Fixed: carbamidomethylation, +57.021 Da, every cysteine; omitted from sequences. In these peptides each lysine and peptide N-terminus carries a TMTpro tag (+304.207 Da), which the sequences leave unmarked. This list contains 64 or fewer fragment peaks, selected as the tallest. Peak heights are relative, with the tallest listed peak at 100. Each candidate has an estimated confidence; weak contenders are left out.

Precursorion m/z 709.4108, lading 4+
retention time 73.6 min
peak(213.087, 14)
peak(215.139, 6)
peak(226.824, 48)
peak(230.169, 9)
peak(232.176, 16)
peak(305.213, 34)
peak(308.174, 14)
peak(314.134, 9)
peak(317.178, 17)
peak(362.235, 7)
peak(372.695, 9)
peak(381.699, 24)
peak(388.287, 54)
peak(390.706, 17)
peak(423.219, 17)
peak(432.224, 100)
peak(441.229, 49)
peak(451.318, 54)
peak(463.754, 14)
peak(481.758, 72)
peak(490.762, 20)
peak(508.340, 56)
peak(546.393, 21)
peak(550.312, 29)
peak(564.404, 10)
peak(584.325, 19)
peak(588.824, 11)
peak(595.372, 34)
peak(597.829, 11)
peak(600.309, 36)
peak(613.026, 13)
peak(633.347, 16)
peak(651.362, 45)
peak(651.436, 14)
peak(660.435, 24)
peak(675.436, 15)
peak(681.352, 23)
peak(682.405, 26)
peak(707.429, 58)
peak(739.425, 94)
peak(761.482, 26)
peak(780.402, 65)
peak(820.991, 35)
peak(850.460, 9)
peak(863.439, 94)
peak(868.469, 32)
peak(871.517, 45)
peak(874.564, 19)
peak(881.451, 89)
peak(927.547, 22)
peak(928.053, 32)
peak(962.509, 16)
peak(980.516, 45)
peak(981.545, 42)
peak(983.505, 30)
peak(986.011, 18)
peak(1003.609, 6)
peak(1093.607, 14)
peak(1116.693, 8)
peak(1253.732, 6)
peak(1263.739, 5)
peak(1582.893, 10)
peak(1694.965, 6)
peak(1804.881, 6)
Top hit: GSTTETVLTNLKLEGSSGK (99%)
Modified residues: only the fixed ones
Chemical formula: C104[13C]21H215N25[15N]6O41
Mass error: -2.7 ppm
Explained intensity: 59%
Bond coverage: 16 of 18
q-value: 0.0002
Observed mass: 2833.614 Da
Order not shown by the fragments: S2-T3, N10-L11
Annotation: int LT (215.139), intact tag (305.213), b1 (362.235), y1 (451.318), y2 (508.340), int LK (546.393), b3 (550.312), y3 (595.372), b4-18 (633.347), b4 (651.362), int NLK (660.435), int KLE (675.436), y4 (682.405), y8(2+) (707.429), y5 (739.425), int TNLK (761.482), b5 (780.402), y10(2+) (820.991), y6-18 (850.460), b6-18 (863.439), y6 (868.469), y11(2+) (871.517), b6 (881.451), b12(2+) (927.547), y12(2+) (928.053), b7-18 (962.509), b7 (980.516), y7 (981.545), b8 (1093.607)

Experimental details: Proteolytic enzyme: trypsin. Mass spectrometer: Orbitrap Fusion Lumos.